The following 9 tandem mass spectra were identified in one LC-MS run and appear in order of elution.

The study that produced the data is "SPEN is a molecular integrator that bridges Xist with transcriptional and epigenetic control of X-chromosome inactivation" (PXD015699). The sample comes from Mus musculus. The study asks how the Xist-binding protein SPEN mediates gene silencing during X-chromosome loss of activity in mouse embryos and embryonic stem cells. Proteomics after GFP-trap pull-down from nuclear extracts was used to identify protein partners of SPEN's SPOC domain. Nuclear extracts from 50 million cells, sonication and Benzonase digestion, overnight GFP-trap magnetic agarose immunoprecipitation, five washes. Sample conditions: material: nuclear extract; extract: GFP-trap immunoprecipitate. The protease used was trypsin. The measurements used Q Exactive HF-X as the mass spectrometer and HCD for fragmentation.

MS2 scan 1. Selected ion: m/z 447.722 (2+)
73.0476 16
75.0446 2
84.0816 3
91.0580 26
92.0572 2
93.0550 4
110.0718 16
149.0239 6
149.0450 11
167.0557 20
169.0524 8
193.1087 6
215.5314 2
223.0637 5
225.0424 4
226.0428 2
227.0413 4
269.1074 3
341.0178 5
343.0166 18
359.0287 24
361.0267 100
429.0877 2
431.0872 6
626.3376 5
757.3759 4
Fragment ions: y5 (626.3376), y6 (757.3759), b2 (269.1074), imm(H) (110.0718)
Candidates:
1. HMNVTHR [very likely, 90%]
Bonds covered: 2 of 6
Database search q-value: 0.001
Neutral mass: 893.429 Da

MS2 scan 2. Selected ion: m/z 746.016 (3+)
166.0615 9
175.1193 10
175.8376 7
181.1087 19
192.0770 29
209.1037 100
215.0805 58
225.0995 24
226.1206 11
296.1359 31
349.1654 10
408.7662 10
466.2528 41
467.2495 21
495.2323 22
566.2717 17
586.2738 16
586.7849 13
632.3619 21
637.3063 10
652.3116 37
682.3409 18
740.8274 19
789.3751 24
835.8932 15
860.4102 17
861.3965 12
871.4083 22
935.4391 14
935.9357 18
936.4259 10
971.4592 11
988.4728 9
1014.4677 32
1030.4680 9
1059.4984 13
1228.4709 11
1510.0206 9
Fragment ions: y1 (175.1193), y4 (466.2528), y6 (652.3116), y7 (789.3751), y8 (860.4102), y9 (988.4728), y18²⁺ (835.8932), y19²⁺ (871.4083), y21²⁺ (935.4391), y23²⁺ (1014.4677), b2 (209.1037), b3 (296.1359), b6 (495.2323), b7 (566.2717), b8 (637.3063), b4-H2O (349.1654), a2 (181.1087), int. HS (225.0995), int. PQ (226.1206), y21²⁺ 13C (935.9357)
Candidates:
1. AHSAGAAASGGGGPQAQAHGEPHGR [near certain, 99%]
Bonds covered: 12 of 24
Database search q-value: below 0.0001
From protein: 7SK snRNA methylphosphate capping enzyme (Mepce, Q8K3A9)
Residues: 55-79
Neutral mass: 2235.026 Da

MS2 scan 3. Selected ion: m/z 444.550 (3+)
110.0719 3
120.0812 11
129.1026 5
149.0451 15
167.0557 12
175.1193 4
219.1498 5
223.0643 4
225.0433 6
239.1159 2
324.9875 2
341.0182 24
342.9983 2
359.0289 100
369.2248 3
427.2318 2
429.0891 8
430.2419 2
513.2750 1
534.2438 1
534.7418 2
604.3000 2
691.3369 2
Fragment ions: y1 (175.1193), y4 (430.2419), y6 (604.3000), y7 (691.3369), y10-H2O²⁺ (534.2438), y10-NH3²⁺ (534.7418), a2 (219.1498), imm(H) (110.0719), imm(F) (120.0812)
Candidates:
1. FVQEHSSSPGTR [very likely, 90%]
Bonds covered: 4 of 11
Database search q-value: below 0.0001
From protein: RecQ-like DNA helicase BLM (Blm, O88700)
Residues: 1095-1106
Neutral mass: 1330.628 Da

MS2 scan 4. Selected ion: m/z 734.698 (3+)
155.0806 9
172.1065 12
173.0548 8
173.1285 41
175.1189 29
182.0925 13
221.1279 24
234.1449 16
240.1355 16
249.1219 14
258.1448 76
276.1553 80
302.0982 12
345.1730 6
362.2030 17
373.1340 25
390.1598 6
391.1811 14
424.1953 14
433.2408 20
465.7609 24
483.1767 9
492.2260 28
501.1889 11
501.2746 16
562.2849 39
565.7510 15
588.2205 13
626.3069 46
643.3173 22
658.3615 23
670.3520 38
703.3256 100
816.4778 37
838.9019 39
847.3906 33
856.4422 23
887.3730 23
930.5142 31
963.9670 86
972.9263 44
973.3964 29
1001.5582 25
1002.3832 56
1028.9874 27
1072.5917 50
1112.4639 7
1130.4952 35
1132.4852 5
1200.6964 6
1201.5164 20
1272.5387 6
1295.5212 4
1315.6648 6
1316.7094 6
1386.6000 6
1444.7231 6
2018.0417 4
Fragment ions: y2 (276.1553), y3 (391.1811), y4 (492.2260), y7 (887.3730), y8 (1002.3832), y9 (1130.4952), y9²⁺ (565.7510), y10 (1201.5164), y12 (1386.6000), b2 (249.1219), b8 (816.4778), b9 (930.5142), b9²⁺ (465.7609), b10 (1001.5582), b10²⁺ (501.2746), b11 (1072.5917), b12 (1200.6964), b13²⁺ (658.3615), b18²⁺ (963.9670), y2-H2O (258.1448), y9-H2O (1112.4639), a2 (221.1279)
Candidates:
1. TFVRGGVVNAAKDEHETDEK [near certain, 99%]
Bonds covered: 10 of 19
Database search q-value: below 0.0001
From protein: U2 snRNP-associated SURP motif-containing protein (U2surp, Q6NV83)
Residues: 134-153
Neutral mass: 2201.072 Da

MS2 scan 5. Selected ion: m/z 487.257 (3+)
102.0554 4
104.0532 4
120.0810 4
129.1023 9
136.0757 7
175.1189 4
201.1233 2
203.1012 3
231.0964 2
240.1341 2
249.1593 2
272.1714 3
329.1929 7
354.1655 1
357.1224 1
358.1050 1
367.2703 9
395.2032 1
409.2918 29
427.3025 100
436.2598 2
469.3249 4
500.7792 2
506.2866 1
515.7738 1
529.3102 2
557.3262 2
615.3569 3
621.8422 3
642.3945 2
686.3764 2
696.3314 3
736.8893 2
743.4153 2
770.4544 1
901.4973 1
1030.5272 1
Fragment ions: y1 (175.1189), y2 (272.1714), y4 (529.3102), y5 (642.3945), y6 (770.4544), y7 (901.4973), y8 (1030.5272), y8²⁺ (515.7738), imm(E) (102.0554), imm(M) (104.0532)
Candidates:
1. STQLEMQLEKPR [very likely, 90%]
Bonds covered: 7 of 11
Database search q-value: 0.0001
From protein: CDK-activating kinase assembly factor MAT1 (Mnat1, P51949)
Residues: 205-216
Neutral mass: 1458.749 Da

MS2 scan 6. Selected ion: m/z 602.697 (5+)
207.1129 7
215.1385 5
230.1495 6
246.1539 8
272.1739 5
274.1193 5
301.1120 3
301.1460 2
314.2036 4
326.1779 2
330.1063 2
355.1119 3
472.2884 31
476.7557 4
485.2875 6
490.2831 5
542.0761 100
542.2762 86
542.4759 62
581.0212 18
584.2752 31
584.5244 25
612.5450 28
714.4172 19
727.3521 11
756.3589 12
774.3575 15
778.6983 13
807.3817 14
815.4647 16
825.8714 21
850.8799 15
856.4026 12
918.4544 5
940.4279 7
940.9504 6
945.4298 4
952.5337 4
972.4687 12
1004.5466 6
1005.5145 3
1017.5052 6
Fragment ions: y4 (472.2884), y6 (714.4172), y7 (815.4647), y8 (952.5337), y14²⁺ (825.8714), b9 (1017.5052), b7-NH3 (727.3521)
Candidates:
1. TTLKGDQSWITKHDDSEDHTIEPLSR [very likely, 90%]
Bonds covered: 6 of 25
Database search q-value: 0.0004
From protein: Zinc finger protein 185 (Zfp185, G5E8W8)
Residues: 33-58
Neutral mass: 3008.449 Da

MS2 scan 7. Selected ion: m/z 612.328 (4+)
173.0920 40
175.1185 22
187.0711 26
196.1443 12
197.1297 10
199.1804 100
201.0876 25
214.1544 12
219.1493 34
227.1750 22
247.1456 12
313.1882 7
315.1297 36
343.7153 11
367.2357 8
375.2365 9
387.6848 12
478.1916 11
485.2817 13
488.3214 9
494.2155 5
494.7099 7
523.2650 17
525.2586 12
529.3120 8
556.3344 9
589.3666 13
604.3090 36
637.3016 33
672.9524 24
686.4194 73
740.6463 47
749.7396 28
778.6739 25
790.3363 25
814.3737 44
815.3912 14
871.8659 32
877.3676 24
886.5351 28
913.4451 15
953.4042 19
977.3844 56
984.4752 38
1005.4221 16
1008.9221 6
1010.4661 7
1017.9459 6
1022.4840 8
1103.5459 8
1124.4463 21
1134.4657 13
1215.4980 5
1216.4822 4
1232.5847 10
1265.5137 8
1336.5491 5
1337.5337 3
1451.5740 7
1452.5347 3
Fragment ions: y1 (175.1185), y3 (375.2365), y4 (488.3214), y5 (589.3666), y6 (686.4194), y6²⁺ (343.7153), y8 (886.5351), b2 (201.0876), b11 (1103.5459), b16-H2O²⁺ (815.3912), a2 (173.0920), int. GEGA (315.1297)
Candidates:
1. AEYGRLGLGEGAEEKSIPTLISR [very likely, 90%]
Bonds covered: 8 of 22
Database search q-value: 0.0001
From protein: Regulator of chromosome condensation (Rcc1, Q8VE37)
Residues: 321-343
Neutral mass: 2445.283 Da
Looks chimeric with: QLAVYEEFAR, charge 2, m/z 613.31; its peaks: b3 (313.1882), y6 (814.3737), y7 (913.4451), y8 (984.4752)

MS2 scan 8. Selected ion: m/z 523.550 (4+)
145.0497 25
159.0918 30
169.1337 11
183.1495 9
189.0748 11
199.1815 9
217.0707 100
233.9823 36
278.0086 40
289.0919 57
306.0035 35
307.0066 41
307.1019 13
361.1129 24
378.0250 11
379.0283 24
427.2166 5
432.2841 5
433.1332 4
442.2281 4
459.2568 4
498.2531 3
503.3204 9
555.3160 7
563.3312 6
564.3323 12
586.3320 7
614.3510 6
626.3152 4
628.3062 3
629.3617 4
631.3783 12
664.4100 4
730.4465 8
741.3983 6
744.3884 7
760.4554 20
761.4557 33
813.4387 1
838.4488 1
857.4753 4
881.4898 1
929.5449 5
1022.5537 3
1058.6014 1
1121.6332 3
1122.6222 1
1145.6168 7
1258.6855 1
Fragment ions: y4 (459.2568), y6 (629.3617), y7 (744.3884), y8 (857.4753), b10 (1121.6332), y4-NH3 (442.2281), y5-NH3 (555.3160), b4-NH3 (427.2166)
Candidates:
1. LQTTVHTLQVIIDGLSQPK [very likely, 90%]
Bonds covered: 5 of 18
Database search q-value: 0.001
From protein: S1 RNA-binding domain-containing protein 1 (Srbd1, Q497V5)
Residues: 862-880
Neutral mass: 2090.171 Da

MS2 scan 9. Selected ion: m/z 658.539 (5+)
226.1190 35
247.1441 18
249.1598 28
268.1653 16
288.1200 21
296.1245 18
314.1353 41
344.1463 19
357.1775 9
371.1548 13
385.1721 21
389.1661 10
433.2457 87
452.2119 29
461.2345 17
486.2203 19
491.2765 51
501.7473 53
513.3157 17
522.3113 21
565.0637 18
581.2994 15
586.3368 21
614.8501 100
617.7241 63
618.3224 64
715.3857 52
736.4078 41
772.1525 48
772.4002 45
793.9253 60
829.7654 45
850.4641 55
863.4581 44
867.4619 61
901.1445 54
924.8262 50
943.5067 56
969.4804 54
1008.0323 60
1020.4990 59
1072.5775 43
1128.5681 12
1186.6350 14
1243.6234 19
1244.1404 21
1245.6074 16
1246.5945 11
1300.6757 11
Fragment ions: y8²⁺ (522.3113), y9²⁺ (586.3368), y10²⁺ (614.8501), y12²⁺ (736.4078), y12³⁺ (491.2765), y13²⁺ (793.9253), y14²⁺ (850.4641), y15²⁺ (943.5067), y16²⁺ (1008.0323), y26⁵⁺ (617.7241), int. TDA (288.1200), int. PTD-H2O (296.1245), int. PTD (314.1353), int. LDD (344.1463), int. PTDA (385.1721), int. TDAT (389.1661), int. PTDAT (486.2203)
Candidates:
1. GFPTDATLDDIKEWLDDKGQILNIQMRR [very likely, 90%]
Bonds covered: 9 of 27
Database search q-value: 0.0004
From protein: Lupus La protein homolog (Ssb, P32067)
Residues: 117-144
Neutral mass: 3287.659 Da